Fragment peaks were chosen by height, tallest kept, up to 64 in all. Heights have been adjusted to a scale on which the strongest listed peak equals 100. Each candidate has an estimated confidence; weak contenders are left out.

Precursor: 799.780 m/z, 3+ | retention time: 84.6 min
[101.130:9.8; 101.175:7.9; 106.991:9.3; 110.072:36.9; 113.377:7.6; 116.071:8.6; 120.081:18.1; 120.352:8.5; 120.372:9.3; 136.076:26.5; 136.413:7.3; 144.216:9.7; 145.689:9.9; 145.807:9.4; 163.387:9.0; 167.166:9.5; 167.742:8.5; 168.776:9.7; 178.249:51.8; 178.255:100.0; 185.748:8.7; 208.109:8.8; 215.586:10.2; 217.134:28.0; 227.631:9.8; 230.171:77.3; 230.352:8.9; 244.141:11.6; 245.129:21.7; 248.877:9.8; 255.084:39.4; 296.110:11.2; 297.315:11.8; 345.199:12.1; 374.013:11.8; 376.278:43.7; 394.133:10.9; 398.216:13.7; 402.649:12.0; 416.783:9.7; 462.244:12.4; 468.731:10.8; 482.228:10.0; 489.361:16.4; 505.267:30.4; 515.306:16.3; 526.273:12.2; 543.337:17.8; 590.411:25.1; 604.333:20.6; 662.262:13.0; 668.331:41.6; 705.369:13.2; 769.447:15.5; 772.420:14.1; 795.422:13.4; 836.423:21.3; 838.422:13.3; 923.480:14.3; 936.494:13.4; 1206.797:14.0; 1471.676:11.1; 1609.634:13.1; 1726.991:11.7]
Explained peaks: 110.072 immonium H; 230.171 intact tag; 376.278 y1; 398.216 b5^2; 462.244 b6^2; 489.361 y2; 526.273 b7^2; 543.337 b3; 590.411 y3; 795.422 b5; 923.480 b6
Suggested sequence: [TMT6plex]-IAEHDQQNNSSLLQTLK[TMT6plex] - probable, 90%
Modified residues: a TMT 6/10/11-plex tag on the N-terminus and a TMT 6/10/11-plex tag on K17 | Formula: C97[13C]8H175N27[15N]2O34 | Calculated monoisotopic mass: 2396.3065 Da | Share of listed intensity explained: 25% | Backbone bonds with an ion: 7 of 16 | Source protein: Transcriptional regulator, CdaR (Dhaf_0319, B8G0W7) | Protein's organism: Desulfitobacterium hafniense

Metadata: The analysed material came from Desulfitobacterium hafniense DCB-2. Enzymatic digestion was performed using trypsin. Fragmentation: HCD; instrument: Orbitrap Fusion Lumos.